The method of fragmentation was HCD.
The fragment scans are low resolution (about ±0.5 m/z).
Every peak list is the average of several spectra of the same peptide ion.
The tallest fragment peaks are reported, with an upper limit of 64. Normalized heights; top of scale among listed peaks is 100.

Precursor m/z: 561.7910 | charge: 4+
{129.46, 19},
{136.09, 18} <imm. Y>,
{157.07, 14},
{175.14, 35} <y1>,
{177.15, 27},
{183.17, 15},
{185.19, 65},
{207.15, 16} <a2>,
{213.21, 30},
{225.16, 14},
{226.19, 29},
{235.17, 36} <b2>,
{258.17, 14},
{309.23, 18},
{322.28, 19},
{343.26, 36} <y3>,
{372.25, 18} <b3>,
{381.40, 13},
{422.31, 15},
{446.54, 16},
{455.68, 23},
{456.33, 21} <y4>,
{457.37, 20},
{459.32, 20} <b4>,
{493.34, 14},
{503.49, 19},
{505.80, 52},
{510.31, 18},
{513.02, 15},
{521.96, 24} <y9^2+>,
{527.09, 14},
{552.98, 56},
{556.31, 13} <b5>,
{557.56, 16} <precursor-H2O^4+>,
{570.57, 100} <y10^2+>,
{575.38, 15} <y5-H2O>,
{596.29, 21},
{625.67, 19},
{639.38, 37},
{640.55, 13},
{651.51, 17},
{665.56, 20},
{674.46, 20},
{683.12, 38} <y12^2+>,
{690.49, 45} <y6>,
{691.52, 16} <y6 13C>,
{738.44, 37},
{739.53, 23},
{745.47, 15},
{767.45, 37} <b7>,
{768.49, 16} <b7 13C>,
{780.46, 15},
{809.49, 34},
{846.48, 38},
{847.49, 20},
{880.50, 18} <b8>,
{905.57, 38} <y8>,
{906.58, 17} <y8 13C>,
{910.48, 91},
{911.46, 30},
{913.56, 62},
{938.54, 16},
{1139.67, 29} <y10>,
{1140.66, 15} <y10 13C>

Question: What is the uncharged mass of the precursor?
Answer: 2243.135 Da, which is the difference m/z − 1.00728 multiplied by 4.

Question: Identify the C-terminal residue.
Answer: Arginine, i.e. R.

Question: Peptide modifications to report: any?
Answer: No reportable modification.

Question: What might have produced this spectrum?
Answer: AYHSPPNLPQPHSQPHLPAR
Estimated confidence: confident

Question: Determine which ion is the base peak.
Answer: The ion y10^2+ gives the peak at m/z 570.57; it corresponds to the last 10 residues (PHSQPHLPAR), charge 2+.

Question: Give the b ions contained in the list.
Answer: b2, b3, b4, b5, b7 and b8.